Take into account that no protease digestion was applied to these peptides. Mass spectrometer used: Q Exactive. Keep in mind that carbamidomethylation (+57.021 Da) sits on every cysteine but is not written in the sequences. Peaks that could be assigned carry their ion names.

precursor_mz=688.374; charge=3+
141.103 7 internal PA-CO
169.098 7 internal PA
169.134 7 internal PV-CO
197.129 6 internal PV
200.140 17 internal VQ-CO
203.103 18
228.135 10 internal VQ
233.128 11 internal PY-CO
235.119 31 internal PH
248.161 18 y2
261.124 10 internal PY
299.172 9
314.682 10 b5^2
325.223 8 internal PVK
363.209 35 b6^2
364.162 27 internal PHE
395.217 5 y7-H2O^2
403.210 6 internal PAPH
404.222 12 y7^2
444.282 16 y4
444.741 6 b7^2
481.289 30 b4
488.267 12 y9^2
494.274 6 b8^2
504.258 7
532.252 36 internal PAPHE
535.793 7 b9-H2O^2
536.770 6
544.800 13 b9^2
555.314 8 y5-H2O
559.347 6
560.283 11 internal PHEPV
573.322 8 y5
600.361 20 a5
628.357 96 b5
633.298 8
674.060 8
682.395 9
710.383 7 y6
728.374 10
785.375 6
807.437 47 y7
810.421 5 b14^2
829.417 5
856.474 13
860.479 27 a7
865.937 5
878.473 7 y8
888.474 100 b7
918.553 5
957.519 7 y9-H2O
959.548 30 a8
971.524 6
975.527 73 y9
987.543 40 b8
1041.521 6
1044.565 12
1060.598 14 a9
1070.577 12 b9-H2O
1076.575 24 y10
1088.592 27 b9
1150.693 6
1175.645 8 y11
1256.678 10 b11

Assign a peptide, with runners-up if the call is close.
RPVQFPYVTPAPHEPVKT
How sure: 0.99

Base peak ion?
m/z 888.474 is due to b7, that is, the first 7 residues (RPVQFPY), charge 1+.

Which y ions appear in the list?
y2, y4, y5, y6, y7, y8, y9, y10 and y11.

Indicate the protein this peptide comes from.
E3 ubiquitin-protein ligase MGRN1 (Mgrn1, Q9D074, Mus musculus), residues 66 to 83.